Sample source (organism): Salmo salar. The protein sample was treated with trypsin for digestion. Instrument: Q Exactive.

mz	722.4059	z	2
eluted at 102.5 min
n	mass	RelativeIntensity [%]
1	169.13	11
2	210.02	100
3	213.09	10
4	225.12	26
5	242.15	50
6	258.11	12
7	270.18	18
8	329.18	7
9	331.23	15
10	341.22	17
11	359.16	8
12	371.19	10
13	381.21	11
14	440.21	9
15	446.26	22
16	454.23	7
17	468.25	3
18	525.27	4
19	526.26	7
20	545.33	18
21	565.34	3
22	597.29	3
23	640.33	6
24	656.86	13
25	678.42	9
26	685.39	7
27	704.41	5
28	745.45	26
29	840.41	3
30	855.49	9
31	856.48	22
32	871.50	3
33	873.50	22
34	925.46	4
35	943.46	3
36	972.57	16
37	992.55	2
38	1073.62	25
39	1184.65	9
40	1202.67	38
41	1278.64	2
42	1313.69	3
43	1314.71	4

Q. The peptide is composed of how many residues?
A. 13 residues long.

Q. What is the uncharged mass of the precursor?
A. It is 1442.797 Da, since (m/z − 1.00728) × 2 gives that value.

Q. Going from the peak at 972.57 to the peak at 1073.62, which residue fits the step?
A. The peaks are 101.05 apart, matching threonine (T) with residue mass 101.05.

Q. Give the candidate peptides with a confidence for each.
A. {"IQETVQSLVDALK": 0.99}

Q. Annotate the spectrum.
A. 331.23: y3, 446.26: y4, 545.33: y5, 745.45: y7, 873.50: y8, 972.57: y9, 1073.62: y10, 1202.67: y11, 242.15: b2, 371.19: b3, 855.49: y8-H2O, 856.48: y8-NH3, 1184.65: y11-H2O, 1313.69: y12-NH3, 656.86: y12-H2O^2, 225.12: b2-NH3, 454.23: b4-H2O, 258.11: internal-QE, 329.18: internal-TVQ, 359.16: internal-QET

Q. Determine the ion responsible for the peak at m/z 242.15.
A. m/z: 242.15 | Ion: b2 | Description: the first 2 residues (IQ), charge 1+